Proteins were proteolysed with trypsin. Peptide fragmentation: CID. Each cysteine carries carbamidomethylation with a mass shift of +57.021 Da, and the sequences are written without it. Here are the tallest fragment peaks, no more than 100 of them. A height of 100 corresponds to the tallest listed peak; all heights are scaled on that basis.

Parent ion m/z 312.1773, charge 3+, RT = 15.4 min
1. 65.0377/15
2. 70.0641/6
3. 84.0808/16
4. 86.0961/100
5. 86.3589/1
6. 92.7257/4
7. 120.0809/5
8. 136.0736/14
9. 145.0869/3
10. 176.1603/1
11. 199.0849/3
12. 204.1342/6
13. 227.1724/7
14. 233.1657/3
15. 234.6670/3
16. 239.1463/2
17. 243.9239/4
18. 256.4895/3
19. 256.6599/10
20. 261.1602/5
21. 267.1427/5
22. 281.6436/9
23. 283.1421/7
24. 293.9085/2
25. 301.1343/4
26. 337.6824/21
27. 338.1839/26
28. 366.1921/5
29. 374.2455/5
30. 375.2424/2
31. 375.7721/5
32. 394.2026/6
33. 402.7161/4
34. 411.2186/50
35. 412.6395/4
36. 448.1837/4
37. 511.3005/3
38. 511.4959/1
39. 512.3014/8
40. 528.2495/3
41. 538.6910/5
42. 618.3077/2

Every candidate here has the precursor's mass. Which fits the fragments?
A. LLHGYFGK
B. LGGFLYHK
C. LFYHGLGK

C. b and y ion matches: 4 for A, 1 for B and 8 for C.

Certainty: 95%
Peak assignments:
86.10 immonium L/I
411.22 y7(2+)
337.68 y6(2+)
84.08 immonium K-17
136.07 immonium Y
204.13 y2
120.08 immonium F
374.25 y4
366.19 b6(2+)
261.16 b2
511.30 y5
233.17 a2
618.31 b5